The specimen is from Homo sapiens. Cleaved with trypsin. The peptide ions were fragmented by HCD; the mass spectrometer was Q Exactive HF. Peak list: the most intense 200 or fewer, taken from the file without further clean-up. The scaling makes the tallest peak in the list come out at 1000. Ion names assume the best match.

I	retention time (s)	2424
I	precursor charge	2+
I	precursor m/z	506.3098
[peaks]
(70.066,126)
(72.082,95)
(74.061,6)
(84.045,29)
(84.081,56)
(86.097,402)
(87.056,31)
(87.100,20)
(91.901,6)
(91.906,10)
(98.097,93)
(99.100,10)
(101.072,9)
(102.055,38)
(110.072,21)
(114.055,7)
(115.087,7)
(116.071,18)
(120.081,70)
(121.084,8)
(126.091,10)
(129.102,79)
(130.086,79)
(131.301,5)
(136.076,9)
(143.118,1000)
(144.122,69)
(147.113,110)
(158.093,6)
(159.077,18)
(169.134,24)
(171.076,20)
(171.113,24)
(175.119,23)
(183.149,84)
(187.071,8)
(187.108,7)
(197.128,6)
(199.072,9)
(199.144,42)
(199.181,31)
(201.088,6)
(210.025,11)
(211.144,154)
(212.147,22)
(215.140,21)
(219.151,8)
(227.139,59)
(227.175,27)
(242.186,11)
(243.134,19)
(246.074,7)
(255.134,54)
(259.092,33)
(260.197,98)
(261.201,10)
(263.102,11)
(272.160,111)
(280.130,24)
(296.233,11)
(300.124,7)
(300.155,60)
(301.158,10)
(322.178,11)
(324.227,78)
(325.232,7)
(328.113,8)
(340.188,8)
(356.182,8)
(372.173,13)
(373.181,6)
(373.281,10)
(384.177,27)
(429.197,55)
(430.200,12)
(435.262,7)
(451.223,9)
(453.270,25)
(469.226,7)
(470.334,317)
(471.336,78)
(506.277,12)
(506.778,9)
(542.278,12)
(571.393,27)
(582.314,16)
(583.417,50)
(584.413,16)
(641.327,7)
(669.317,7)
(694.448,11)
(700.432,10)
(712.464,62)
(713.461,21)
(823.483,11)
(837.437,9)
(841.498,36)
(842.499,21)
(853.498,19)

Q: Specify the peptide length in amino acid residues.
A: Residue count: 8.

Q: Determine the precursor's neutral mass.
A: By the relation M = (m/z − 1.00728) × 2, M is 1010.605 Da.

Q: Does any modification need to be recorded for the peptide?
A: Yes, modified as follows: carbamidomethylation on the N-terminus.

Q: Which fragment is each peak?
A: y1 +K at 147.11; y2 +I at 260.20; y3 +L at 373.28; y4 +P at 470.33; y5 +I at 583.42; y6 +E at 712.46; y7 +E at 841.50; b1 +[Carbamidomethyl]-L at 171.11; b2 +E at 300.16; b3 +E at 429.20; b4 +I at 542.28; y1-H2O at 129.10; y1-NH3 at 130.09; y2-H2O at 242.19; y6-H2O at 694.45; a1 at 143.12; a2 at 272.16; int. IP-CO at 183.15; int. LI-CO at 199.18; int. IP at 211.14; int. EI-CO at 215.14; int. LI at 227.18; int. EI at 243.13; int. EE at 259.09; int. EIP-H2O at 322.18; int. IPL at 324.23; int. EIP at 340.19; int. EEI at 372.17; int. EIPL at 453.27; int. EEIP at 469.23; P immonium at 70.07; E-H2O immonium at 84.05; K-NH3 immonium at 84.08; L/I immonium at 86.10; E immonium at 102.06; L/I immonium 13C at 87.10; a1 13C at 144.12; int. IP 13C at 212.15; y2 13C at 261.20; b2 13C at 301.16; int. IPL 13C at 325.23; b3 13C at 430.20; y4 13C at 471.34; y6 13C at 713.46; y7 13C at 842.50

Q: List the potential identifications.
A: [Carbamidomethyl]-LEEIPLIK (90%)

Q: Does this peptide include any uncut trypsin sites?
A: No missed sites.